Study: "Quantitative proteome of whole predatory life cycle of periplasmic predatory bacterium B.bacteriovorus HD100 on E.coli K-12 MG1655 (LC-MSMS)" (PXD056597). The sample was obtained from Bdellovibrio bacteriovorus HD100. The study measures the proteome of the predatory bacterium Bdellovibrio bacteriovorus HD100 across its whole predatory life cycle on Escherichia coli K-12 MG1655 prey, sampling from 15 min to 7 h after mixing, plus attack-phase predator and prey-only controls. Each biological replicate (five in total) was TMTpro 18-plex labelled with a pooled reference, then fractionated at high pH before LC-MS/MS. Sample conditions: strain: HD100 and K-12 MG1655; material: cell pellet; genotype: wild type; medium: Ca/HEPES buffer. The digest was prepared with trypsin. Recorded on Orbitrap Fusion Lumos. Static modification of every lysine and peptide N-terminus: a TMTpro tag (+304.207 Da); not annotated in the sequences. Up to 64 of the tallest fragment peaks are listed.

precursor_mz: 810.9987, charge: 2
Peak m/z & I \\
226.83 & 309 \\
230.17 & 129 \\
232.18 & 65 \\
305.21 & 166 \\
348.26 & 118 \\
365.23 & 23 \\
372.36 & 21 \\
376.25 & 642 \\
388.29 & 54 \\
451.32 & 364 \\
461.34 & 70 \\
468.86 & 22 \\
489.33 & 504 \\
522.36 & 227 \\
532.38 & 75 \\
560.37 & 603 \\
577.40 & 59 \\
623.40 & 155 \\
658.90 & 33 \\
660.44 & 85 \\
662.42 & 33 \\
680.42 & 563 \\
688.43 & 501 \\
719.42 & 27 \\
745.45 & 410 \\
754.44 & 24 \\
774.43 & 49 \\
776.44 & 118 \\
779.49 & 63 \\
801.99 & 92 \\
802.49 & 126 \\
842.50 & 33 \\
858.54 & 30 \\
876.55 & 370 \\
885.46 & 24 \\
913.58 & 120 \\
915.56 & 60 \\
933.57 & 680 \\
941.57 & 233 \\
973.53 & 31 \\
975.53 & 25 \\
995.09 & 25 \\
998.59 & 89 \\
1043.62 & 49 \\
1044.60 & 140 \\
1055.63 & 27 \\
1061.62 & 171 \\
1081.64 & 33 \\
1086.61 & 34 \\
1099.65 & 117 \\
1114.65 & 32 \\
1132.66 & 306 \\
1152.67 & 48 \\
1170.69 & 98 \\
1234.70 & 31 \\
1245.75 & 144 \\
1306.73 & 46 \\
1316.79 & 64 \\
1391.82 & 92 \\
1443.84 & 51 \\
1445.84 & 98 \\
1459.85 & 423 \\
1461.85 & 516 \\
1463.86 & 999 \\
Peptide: ALAQGPVGTAK (0.99)
Mods: only the fixed ones
Monoisotopic mass: 1619.9856 Da
Source protein: Uncharacterized protein (Bd2369, Q6MKL9)
Organism: Bdellovibrio bacteriovorus
Observed mass: 1619.983 Da
Annotated peaks: 305.21 intact tag, 348.26 a(1), 376.25 b(1), 451.32 y(1), 461.34 a(2), 489.33 b(2), 522.36 y(2), 532.38 a(3), 560.37 b(3), 623.40 y(3), 660.44 a(4), 662.42 y(4)-H2O, 680.42 y(4), 688.43 b(4), 745.45 b(5), 779.49 y(5), 801.99 parent-H2O++, 802.49 parent-NH3++, 842.50 b(6), 858.54 y(6)-H2O, 876.55 y(6), 913.58 a(7), 915.56 y(7)-H2O, 933.57 y(7), 941.57 b(7), 998.59 b(8), 1043.62 y(8)-H2O, 1044.60 y(8)-NH3, 1061.62 y(8), 1081.64 b(9)-H2O, 1099.65 b(9), 1114.65 y(9)-H2O, 1132.66 y(9), 1152.67 b(10)-H2O, 1170.69 b(10), 1245.75 y(10)